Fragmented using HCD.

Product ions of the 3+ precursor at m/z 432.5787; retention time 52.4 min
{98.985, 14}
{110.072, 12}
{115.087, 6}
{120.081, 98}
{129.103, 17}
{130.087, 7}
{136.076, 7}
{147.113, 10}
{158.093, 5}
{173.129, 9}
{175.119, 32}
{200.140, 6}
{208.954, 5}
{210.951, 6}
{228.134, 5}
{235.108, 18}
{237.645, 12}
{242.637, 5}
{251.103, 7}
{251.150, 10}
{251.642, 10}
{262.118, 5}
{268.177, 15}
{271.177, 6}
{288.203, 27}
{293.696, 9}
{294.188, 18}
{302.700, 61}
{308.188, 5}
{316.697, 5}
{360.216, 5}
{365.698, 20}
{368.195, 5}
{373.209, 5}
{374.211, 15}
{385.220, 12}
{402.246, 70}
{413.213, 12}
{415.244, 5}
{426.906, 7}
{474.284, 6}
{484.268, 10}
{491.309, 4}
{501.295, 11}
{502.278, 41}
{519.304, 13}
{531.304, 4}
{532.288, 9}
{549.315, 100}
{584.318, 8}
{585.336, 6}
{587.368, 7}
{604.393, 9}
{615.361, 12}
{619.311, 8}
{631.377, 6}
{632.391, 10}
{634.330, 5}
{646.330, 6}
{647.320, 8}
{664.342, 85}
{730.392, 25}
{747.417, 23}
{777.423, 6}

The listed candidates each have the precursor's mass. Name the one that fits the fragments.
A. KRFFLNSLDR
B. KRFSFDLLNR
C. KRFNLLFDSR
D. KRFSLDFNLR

Final answer: D, KRFSLDFNLR. Matching the b and y ions to the spectrum gives 2 for A, 5 for B, 2 for C and 12 for D.

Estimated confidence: 0.99
Assignments: {"imm F": 120.081, "y1-NH3": 158.093, "y1": 175.119, "int NL-CO": 200.140, "int NL": 228.134, "int FS": 235.108, "b4-H2O²⁺": 251.150, "b4-NH3²⁺": 251.642, "int FN": 262.118, "b2-NH3": 268.177, "y2-NH3": 271.177, "y2": 288.203, "b5-NH3²⁺": 308.188, "b5²⁺": 316.697, "b6-NH3²⁺": 365.698, "b6²⁺": 374.211, "y3-NH3": 385.220, "y3": 402.246, "b3-NH3": 415.244, "parent-NH3³⁺": 426.906, "a4": 491.309, "b4-H2O": 501.295, "b4-NH3": 502.278, "b4": 519.304, "y4-H2O": 531.304, "y4-NH3": 532.288, "y4": 549.315, "y9²⁺": 584.318, "a5": 604.393, "b5-NH3": 615.361, "b5": 632.391, "y5-H2O": 646.330, "y5-NH3": 647.320, "y5": 664.342, "b6-NH3": 730.392, "b6": 747.417, "y6": 777.423}